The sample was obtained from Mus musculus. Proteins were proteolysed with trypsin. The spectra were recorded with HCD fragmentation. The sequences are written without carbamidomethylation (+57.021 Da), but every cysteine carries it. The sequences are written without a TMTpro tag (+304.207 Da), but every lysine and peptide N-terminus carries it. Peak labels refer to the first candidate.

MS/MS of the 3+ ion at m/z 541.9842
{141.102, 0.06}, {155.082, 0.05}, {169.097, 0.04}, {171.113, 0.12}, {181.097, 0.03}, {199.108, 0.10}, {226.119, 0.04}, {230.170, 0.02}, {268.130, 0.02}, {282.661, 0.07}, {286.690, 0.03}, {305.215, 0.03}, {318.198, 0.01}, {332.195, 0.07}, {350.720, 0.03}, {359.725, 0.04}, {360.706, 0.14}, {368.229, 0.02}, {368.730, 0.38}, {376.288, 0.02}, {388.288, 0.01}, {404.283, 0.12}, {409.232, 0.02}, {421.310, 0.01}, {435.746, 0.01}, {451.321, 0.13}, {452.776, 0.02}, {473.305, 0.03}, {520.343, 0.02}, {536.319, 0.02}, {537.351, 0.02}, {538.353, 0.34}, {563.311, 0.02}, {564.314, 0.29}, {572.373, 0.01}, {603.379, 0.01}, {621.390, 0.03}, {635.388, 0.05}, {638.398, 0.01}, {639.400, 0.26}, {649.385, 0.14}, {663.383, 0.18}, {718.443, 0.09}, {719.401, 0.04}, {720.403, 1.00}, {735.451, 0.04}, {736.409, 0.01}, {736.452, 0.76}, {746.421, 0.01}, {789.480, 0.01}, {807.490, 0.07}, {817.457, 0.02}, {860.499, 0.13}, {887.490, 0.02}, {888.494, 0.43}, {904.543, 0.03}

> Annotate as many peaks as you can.
451.32 → y(1) +K
538.35 → y(2) +S
639.40 → y(3) +T
736.45 → y(4) +P
368.73 → y(4) 2+
807.49 → y(5) +A
904.54 → y(6) +P
452.78 → y(6) 2+
404.28 → b(1) +V
564.31 → b(2) +C
663.38 → b(3) +V
720.40 → b(4) +G
817.46 → b(5) +P
888.49 → b(6) +A
520.34 → y(2)-H2O
621.39 → y(3)-H2O
718.44 → y(4)-H2O
359.73 → y(4)-H2O 2+
789.48 → y(5)-H2O
376.29 → a(1)
635.39 → a(3)
860.50 → a(6)
141.10 → PA-CO internal
155.08 → GP internal
169.10 → PA internal
171.11 → PT-CO internal
181.10 → PT-H2O internal
199.11 → PT internal
226.12 → GPA internal
305.22 → whole tag

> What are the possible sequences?
VCVGPAPTSK [firm]

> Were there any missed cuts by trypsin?
Zero missed sites.

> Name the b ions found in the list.
b1, b2, b3, b4, b5 and b6.